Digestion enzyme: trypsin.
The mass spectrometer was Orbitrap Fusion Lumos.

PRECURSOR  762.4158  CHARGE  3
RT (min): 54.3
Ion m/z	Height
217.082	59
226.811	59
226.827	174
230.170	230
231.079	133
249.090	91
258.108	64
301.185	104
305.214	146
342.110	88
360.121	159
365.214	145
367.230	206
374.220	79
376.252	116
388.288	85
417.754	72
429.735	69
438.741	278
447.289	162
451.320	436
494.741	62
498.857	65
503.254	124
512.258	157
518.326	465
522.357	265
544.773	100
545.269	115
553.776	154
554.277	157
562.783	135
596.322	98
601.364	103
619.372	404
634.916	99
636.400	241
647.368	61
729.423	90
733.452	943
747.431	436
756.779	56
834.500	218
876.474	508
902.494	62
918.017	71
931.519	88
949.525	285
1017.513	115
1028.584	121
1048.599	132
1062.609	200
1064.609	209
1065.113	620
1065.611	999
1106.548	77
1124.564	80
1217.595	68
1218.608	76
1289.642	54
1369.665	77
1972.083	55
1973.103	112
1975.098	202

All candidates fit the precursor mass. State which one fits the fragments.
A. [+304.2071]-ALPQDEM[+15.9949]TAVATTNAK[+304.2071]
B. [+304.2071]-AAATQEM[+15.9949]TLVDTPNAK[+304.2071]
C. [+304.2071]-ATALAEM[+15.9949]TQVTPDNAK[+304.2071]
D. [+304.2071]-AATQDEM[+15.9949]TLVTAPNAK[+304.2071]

B; [+304.2071]-AAATQEM[+15.9949]TLVDTPNAK[+304.2071].

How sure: 99%
Interpreted peaks:
217.08 → internal-DT
231.08 → internal-M[+15.9949]T-H2O
249.09 → internal-M[+15.9949]T
258.11 → internal-QE
305.21 → cleaved tag
367.23 → y4 2+
376.25 → b1
417.75 → y5 2+
447.29 → b2
451.32 → y1
518.33 → b3
522.36 → y2
601.36 → b4-H2O
619.37 → b4
636.40 → y3
729.42 → b5-H2O
733.45 → y4
747.43 → b5
834.50 → y5
876.47 → b6
931.52 → y6-H2O
949.53 → y6
1048.60 → y7
1106.55 → b8-H2O
1124.56 → b8